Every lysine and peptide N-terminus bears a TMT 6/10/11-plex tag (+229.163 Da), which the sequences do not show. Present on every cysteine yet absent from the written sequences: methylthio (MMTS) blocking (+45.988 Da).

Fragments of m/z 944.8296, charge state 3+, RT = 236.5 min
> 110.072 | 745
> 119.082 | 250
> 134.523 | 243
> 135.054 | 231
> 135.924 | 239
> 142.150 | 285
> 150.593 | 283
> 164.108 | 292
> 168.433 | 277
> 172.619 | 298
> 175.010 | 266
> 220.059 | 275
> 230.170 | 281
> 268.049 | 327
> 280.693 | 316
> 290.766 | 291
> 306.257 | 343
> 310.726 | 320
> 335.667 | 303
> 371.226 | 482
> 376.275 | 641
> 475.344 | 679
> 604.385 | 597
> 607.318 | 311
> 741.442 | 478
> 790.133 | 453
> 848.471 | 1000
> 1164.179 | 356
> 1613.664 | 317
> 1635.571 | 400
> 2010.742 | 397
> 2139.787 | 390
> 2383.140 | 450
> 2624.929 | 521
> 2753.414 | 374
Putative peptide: LFQTEPLCAIQDSEGAIHEVK
Estimated confidence: probable
Modified residues: only the fixed ones
Chemical formula: C119[13C]8H204N28[15N]2O38S2
Calculated mass: 2831.4603 Da
Share of listed intensity explained: 36%
Backbone bonds with an ion: 5 of 20
Source protein: Xin actin binding repeat containing 1 (XIRP1, G1U037)
Position in protein: 233-253
Taxon: Oryctolagus cuniculus
Stretches of unproven order: L1-E5, P6-I17
Annotated peaks: 110.072 immonium H; 230.170 whole tag; 371.226 y(4)++; 376.275 y(1); 475.344 y(2); 604.385 y(3); 741.442 y(4); 848.471 b(5)

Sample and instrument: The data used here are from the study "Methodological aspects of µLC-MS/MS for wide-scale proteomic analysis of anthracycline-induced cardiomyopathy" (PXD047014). The sample was prepared from Oryctolagus cuniculus. Sample conditions: strain: New Zealand White; material: left ventricular myocardium; tmt channels: daunorubicin-treated and saline control, 3 animals each. The proteins underwent trypsin digestion. Spectra were recorded on Q Exactive using HCD fragmentation.